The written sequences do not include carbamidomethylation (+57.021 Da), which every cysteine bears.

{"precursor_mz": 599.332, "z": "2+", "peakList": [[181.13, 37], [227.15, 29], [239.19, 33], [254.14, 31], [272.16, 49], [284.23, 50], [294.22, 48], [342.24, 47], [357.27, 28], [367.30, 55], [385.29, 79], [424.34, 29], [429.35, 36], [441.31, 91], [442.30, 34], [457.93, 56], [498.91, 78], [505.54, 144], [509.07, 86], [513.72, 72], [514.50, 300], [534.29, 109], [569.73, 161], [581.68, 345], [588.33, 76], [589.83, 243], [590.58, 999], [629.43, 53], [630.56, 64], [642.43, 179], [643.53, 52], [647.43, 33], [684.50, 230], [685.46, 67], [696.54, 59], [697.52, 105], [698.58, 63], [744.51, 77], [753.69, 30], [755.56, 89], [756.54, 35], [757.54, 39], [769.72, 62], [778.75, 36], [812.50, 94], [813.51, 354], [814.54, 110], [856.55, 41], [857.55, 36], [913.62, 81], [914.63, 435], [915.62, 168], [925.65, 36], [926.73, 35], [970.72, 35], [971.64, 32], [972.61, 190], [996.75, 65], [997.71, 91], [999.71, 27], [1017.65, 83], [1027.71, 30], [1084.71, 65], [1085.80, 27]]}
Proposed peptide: LGLTEDQFIR(+6.02) (high)
Modified residues: a heavy SILAC label on R10
Molecular formula: C47[13C]6H86N14O17
Theoretical neutral mass: 1196.6497 Da
Matched intensity: 57%
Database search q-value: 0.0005
Protein match: DNA polymerase delta catalytic subunit (POLD1, P28340)
Neutral mass: 1196.649 Da
Order not fixed by the main ion series: none
Annotated peaks: 181.13 [y(1)], 284.23 [b(3)], 294.22 [y(2)], 357.27 [a(4)], 367.30 [b(4)-H2O], 385.29 [b(4)], 424.34 [y(3)-NH3], 441.31 [y(3)], 442.30 [y(3) iso1], 457.93 [y(7)(2+)], 505.54 [y(8)-H2O(2+)], 514.50 [b(5) or y(8)(2+)], 569.73 [y(4)], 590.58 [parent-H2O(2+)], 629.43 [b(6)], 684.50 [y(5)], 685.46 [y(5) iso1], 757.54 [b(7)], 813.51 [y(6)], 814.54 [y(6) iso1], 914.63 [y(7)], 915.62 [y(7) iso1], 999.71 [b(9)-H2O], 1017.65 [b(9)], 1027.71 [y(8)], 1084.71 [y(9)], 1085.80 [y(9) iso1]

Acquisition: Species sampled: Homo sapiens. Conditions of this sample: strain: Flp-In T-REx 293; material: cells; time: 3 h induction. Proteolytic enzyme: trypsin. Which instrument? LTQ Orbitrap Elite. Low-resolution MS/MS; allow 0.5 m/z on fragment masses.